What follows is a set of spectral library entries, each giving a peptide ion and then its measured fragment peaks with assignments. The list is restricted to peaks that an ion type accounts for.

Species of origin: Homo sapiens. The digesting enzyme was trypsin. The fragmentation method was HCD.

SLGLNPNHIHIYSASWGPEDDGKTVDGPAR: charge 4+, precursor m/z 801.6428
110.072 21 H immonium
136.076 20 Y immonium
143.118 14 int LG-CO
159.092 15 W immonium
171.113 12 int LG
173.129 100 a2
175.119 25 y1
201.124 42 b2
228.135 10 int LN
258.145 53 b3
285.156 9 int GLN
400.231 74 y4
450.749 10 y9++
515.259 14 y5
542.289 19 b10++
598.832 9 b11++
614.325 11 y6
678.824 30 y13++
707.334 45 y14++
715.375 31 y7
843.890 16 y16++
879.405 9 y17++
900.494 11 y9
907.103 46 y25+++
922.925 20 y18++
945.115 28 y26+++
1001.818 33 y28+++
1004.456 28 y19++
1015.525 10 y10
1129.533 15 y21++
1356.637 11 y13
1413.667 16 y14
Probability: 99%

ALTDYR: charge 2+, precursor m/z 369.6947
136.077 5 Y immonium
157.135 49 a2
158.094 2 y1-NH3
175.120 6 y1
185.129 11 b2
321.158 6 y2-NH3
325.170 6 y5-H2O++
338.184 100 y2
360.689 5 parent-H2O++
453.211 10 y3
554.260 48 y4
649.339 4 y5-H2O
667.345 4 y5
Probability: 99%

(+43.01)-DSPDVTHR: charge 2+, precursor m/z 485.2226
70.066 100 P immonium
72.082 18 V immonium
74.061 3 T immonium
88.040 8 D immonium
110.072 20 H immonium
131.045 25 a1
157.097 7 int SP-CO
159.040 44 b1
175.119 52 y1
185.092 19 int SP
213.087 39 int PD
246.072 5 b2
312.182 26 y2
362.690 81 y6++
397.201 4 y7-H2O++
406.204 8 y7++
413.228 52 y3
512.292 60 y4
627.321 60 y5
724.373 38 y6
Probability: 99%

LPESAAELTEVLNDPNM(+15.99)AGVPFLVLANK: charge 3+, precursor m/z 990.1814
129.102 4 y1-H2O
147.113 4 y1
183.150 2 a2
185.128 2 int LA
212.103 12 int PN
217.134 5 int PF-CO
219.079 2 int M(+15.99)A
227.102 4 int PE
244.130 3 y2-NH3
245.129 13 int PF
261.156 18 y2
315.166 2 y3-NH3
332.193 23 y3
343.161 2 int LND
358.211 16 int PFL
359.138 9 int PNM(+15.99)
430.176 5 int PNM(+15.99)A
445.277 58 y4
457.283 7 int VPFL
474.170 3 int DPNM(+15.99)
498.259 3 b5
544.347 11 y5
586.263 10 int PNM(+15.99)AGV
657.430 4 y6
698.338 11 b7
743.911 5 y14++
811.416 11 b8
901.552 100 y8
912.471 3 b9
1000.619 4 y9
1023.497 3 b10-H2O
1041.512 14 b10
1057.637 22 y10
1122.583 3 b11-H2O
1128.672 11 y11
1140.583 15 b11
1482.723 13 b14
Probability: 99%